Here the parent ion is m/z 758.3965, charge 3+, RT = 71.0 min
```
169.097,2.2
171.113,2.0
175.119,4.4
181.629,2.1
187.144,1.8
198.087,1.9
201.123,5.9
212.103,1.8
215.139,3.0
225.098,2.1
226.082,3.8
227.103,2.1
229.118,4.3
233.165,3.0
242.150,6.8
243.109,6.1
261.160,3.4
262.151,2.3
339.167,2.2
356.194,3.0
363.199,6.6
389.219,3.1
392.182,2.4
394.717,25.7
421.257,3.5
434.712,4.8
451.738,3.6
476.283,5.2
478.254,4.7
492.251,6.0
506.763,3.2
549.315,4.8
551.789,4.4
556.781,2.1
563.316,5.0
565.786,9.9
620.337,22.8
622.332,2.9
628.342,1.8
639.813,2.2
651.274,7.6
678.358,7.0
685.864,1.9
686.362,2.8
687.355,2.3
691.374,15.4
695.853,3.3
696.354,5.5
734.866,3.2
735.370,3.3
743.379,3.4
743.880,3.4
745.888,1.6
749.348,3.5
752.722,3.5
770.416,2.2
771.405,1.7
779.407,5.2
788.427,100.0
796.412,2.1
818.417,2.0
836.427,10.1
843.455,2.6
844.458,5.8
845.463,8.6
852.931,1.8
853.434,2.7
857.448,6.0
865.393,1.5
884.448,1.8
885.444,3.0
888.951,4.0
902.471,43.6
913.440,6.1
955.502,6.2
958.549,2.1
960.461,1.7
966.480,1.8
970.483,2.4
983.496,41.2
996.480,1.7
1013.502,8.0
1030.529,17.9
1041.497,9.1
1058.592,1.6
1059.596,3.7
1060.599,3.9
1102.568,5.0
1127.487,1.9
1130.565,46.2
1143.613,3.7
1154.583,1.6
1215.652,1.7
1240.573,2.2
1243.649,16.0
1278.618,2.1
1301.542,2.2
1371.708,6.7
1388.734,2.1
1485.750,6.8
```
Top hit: AVLHQETGFFLQNPAGSITSR (99%)
Modifications: none; Formula: C101H157N29O31; Precursor mass error: +3.4 ppm; Share of listed intensity explained: 78%; Cleavages seen: 18 of 20; Residues the ladder does not order: A1-V2, L3-H4
Assignments:
* 175.119 = y1
* 262.151 = y2
* 363.199 = y3
* 476.283 = y4
* 563.316 = y5
* 620.337 = y6
* 691.374 = y7
* 788.427 = y8
* 394.717 = y8^2
* 902.471 = y9
* 451.738 = y9^2
* 1030.529 = y10
* 1143.613 = y11
* 171.113 = b2
* 421.257 = b4
* 549.315 = b5
* 678.358 = b6
* 779.407 = b7
* 836.427 = b8
* 983.496 = b9
* 492.251 = b9^2
* 1130.565 = b10
* 565.786 = b10^2
* 1243.649 = b11
* 622.332 = b11^2
* 1371.708 = b12
* 686.362 = b12^2
* 1485.750 = b13
* 743.379 = b13^2
* 770.416 = y8-H2O
* 771.405 = y8-NH3
* 885.444 = y9-NH3
* 1013.502 = y10-NH3
* 506.763 = y10-H2O^2
* 818.417 = b8-H2O
* 556.781 = b10-H2O^2
* 734.866 = b13-NH3^2
* 955.502 = a9
* 1102.568 = a10
* 1215.652 = a11
* 752.722 = parent-NH3^3
* 169.097 = int(PA)
* 187.144 = int(IT-CO)
* 201.123 = int(SI)
* 212.103 = int(NP)
* 215.139 = int(IT)
* 233.165 = int(FL-CO)
* 242.150 = int(LQ)
* 243.109 = int(QN)
* 261.160 = int(FL)
* 356.194 = int(LQN)
* 389.219 = int(FLQ)
* 735.370 = b13-NH3^2 M+1
* 743.880 = b13^2 M+1

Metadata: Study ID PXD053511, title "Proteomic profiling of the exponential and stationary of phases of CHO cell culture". The analysed material came from Cricetulus griseus. Experimental condition: strain: CHO-K1GS (non-antibody producing); material: cell pellet; medium: CD FortiCHO with 4 mM L-glutamine; treatment: cycloheximide before harvest; dose: 100 µg/ml for 5 min; time: 96 h (exponential phase). For digestion, trypsin was used. Data were collected with HCD fragmentation on Orbitrap Eclipse.